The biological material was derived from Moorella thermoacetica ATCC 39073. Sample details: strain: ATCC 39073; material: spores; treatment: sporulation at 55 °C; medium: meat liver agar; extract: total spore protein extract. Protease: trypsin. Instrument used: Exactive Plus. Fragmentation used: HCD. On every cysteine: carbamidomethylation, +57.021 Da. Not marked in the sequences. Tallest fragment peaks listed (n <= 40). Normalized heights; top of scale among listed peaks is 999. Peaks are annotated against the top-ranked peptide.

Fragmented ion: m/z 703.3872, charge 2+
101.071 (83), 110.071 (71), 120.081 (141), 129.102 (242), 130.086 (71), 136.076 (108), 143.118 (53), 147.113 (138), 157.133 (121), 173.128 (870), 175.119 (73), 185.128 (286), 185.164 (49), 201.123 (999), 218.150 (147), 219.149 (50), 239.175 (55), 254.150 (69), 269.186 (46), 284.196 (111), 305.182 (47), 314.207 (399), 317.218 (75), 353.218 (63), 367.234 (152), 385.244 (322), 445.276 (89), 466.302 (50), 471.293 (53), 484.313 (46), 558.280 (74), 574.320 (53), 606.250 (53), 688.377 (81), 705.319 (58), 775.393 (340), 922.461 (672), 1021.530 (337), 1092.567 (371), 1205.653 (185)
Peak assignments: 147.113 [y1] | 218.150 [y2] | 317.218 [y3] | 445.276 [y4] | 574.320 [y5] | 775.393 [y7] | 922.461 [y8] | 1021.530 [y9] | 1092.567 [y10] | 1205.653 [y11] | 201.123 [b2] | 314.207 [b3] | 385.244 [b4] | 484.313 [b5] | 129.102 [y1-H2O] | 130.086 [y1-NH3] | 367.234 [b4-H2O] | 466.302 [b5-H2O] | 173.128 [a2] | 157.133 [int. IA-CO] | 185.128 [int. IA] | 284.196 [int. VIA] | 101.071 [imm(Q)] | 120.081 [imm(F)]
Putative peptide: TVIAVFSNEQVAK
Probability: 0.99
Elemental formula: C63H104N16O20
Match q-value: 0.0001
Protein: Heat induced stress protein YflT (Moth_0807, Q2RKB4)